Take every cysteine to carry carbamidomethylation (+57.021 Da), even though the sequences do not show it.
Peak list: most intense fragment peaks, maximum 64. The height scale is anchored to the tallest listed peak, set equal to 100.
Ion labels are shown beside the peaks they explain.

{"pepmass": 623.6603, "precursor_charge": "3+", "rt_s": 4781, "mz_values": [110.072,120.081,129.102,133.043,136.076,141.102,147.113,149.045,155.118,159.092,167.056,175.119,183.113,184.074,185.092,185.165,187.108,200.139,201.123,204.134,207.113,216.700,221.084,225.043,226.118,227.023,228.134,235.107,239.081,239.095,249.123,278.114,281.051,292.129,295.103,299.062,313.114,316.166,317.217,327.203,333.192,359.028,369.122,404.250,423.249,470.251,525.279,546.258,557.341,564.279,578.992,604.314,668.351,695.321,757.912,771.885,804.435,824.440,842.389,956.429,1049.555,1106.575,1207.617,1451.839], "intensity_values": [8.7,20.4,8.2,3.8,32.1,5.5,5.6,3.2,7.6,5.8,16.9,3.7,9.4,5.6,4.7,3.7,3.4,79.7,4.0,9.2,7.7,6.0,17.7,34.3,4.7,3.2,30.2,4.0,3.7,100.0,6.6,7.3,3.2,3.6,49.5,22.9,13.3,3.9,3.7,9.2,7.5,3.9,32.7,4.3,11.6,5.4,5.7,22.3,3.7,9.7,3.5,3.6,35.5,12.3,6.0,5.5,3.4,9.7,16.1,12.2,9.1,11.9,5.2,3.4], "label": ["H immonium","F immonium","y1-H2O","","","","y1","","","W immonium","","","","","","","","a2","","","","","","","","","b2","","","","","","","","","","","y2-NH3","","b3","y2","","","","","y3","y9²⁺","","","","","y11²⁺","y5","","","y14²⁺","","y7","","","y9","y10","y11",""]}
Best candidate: NIVSFTTGPQGVPTHWK
Probability correct: 0.99
Competing matches: none
Calculated mass: 1867.9581 Da; Precursor error: +0.5 ppm; Explained intensity: 33%; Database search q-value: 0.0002; Neutral mass: 1867.959 Da
Probable second peptide in the scan: GAYNFMCSLGK, 2+, precursor 624.28. Ions: 204.134 y2, 292.129 b3, 317.217 y3, 404.250 y4, 564.279 y5, 695.321 y6, 842.389 y7, 956.429 y8

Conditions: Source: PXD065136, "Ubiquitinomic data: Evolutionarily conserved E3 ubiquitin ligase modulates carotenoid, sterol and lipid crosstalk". Sample: Phaffia rhodozyma. Sample details: strain: CBS 6938; genotype: wild type; material: cells; time: 12 h culture; extract: K-ε-GG ubiquitin remnant peptide enrichment. Protease: trypsin. Note that the data were acquired on Q Exactive HF-X with HCD fragmentation.